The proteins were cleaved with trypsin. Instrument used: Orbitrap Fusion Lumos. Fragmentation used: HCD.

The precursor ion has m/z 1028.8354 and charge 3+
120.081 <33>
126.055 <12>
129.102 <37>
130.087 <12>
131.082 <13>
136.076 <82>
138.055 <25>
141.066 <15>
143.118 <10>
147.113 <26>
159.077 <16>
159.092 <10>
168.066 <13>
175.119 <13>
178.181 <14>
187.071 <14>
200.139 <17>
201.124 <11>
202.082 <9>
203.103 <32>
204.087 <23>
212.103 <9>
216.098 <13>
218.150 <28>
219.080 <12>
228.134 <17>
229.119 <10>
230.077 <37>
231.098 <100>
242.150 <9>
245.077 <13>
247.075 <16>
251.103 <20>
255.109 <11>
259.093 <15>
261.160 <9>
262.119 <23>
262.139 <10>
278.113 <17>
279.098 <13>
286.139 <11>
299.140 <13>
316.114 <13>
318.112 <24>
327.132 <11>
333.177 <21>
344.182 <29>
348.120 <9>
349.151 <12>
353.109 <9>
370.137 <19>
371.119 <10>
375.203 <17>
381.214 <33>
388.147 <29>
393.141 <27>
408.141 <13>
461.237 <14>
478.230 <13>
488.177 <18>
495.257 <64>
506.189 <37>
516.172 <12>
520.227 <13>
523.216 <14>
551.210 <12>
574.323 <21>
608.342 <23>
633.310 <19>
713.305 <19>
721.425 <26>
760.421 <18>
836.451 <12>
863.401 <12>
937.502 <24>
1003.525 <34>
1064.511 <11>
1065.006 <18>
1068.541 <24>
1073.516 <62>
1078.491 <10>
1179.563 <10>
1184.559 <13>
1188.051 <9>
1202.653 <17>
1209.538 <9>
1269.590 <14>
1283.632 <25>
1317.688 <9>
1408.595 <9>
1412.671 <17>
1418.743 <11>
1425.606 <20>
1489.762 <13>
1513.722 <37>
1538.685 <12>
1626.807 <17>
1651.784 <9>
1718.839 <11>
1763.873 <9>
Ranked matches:
- TEIFNIGLDEYANDATDAKGWSVLQADK: 99%
PTMs: none
Elemental formula: C136H206N34O48
Precursor error: +3.9 ppm
Explained intensity: 28%
Bond coverage: 12 of 27
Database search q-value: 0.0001
Observed mass: 3083.484 Da
Residues whose order the peaks leave open: T1-E2, F4-A12, N13-D14, A15-T16, A18-W21, S22-V23
Ions assigned: 147.11 y(1), 262.14 y(2), 333.18 y(3), 461.24 y(4), 574.32 y(5), 760.42 y(7), 1202.65 y(11), 1317.69 y(12), 1489.76 y(14), 1718.84 y(16), 231.10 b(2), 344.18 b(3), 129.10 y(1)-H2O, 130.09 y(1)-NH3, 203.10 a(2), 286.14 int GLD, 349.15 int YAN, 375.20 int IFN, 408.14 int DEY, 120.08 Imm-F, 136.08 Imm-Y, 159.09 Imm-W